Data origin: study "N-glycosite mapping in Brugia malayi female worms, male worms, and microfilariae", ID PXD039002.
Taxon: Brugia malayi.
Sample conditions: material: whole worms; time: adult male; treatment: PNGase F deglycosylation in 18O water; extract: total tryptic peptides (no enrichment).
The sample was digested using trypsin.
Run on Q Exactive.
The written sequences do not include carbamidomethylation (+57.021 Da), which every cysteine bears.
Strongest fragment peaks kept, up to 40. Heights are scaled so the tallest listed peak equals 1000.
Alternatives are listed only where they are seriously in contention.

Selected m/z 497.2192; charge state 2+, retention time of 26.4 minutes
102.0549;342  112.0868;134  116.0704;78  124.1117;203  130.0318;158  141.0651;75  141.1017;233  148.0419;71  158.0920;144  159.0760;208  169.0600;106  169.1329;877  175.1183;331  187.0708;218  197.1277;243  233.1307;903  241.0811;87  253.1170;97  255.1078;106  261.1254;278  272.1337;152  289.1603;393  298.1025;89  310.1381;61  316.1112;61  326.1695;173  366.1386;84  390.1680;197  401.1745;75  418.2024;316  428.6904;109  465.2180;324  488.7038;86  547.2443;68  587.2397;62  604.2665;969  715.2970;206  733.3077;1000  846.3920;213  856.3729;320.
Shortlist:
  M[Oxidation]LEGEENR (secure, 99%)
PTMs: oxidation on M1; Formula: C38H64N12O17S; Intensity explained: 74%; Bond coverage: 7 of 7; Residues the ladder does not order: none
Identified fragments:
102.0549;342[imm. E]  112.0868;134[imm. R-NH3]  116.0704;78[?]  124.1117;203[?]  130.0318;158[?]  141.0651;75[?]  141.1017;233[?]  148.0419;71[?]  158.0920;144[y(1)-NH3]  159.0760;208[int. EG-CO]  169.0600;106[int. EG-H2O]  169.1329;877[?]  175.1183;331[y(1)]  187.0708;218[int. EG]  197.1277;243[b(2)-CH4SO]  233.1307;903[a(2)]  241.0811;87[?]  253.1170;97[?]  255.1078;106[?]  261.1254;278[b(2)]  272.1337;152[y(2)-NH3]  289.1603;393[y(2)]  298.1025;89[int. EGE-H2O]  310.1381;61[?]  316.1112;61[int. EGE]  326.1695;173[b(3)-CH4SO]  366.1386;84[?]  390.1680;197[b(3)]  401.1745;75[y(3)-NH3]  418.2024;316[y(3)]  428.6904;109[?]  465.2180;324[precursor-CH4SO(2+)]  488.7038;86[precursor-NH3(2+)]  547.2443;68[y(4)]  587.2397;62[y(5)-NH3]  604.2665;969[y(5)]  715.2970;206[y(6)-H2O]  733.3077;1000[y(6)]  846.3920;213[y(7)]  856.3729;320[?].